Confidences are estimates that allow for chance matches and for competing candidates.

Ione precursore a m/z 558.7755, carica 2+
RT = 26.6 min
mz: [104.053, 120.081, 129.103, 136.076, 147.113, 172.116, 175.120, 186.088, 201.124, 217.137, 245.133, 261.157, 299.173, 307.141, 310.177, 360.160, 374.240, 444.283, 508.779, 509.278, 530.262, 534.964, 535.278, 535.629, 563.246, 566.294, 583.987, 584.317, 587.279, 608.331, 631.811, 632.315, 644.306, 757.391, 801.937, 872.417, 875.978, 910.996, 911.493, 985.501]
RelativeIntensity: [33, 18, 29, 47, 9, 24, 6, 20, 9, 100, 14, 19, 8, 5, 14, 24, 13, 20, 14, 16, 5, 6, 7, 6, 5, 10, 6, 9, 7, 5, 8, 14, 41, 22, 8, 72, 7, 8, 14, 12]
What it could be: {"MIDIGGGYYK": "99%"}
Mods: none; Error: +3.9 ppm; Intensity explained: 59%; Cleavages seen: 7 of 9; Order taken from the database: I4-G5
Ion assignments:
* 217.137 = a2
* 872.417 = y8
* 136.076 = imm Y
* 644.306 = b7
* 104.053 = imm M
* 129.103 = y1-H2O
* 360.160 = b3
* 757.391 = y7
* 245.133 = b2
* 310.177 = y2
* 985.501 = y9
* 147.113 = y1
* 530.262 = b5

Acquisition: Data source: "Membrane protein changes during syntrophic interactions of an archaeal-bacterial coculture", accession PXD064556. Species in the dataset: Nitratidesulfovibrio vulgaris str. Hildenborough and Methanococcus maripaludis S2. Recorded for this sample: treatment: monoculture; material: whole cells; medium: CCMA medium, anaerobic, 37 °C; time: stationary phase. Proteins were cut into peptides with trypsin. Acquired on Orbitrap Exploris 480 with HCD.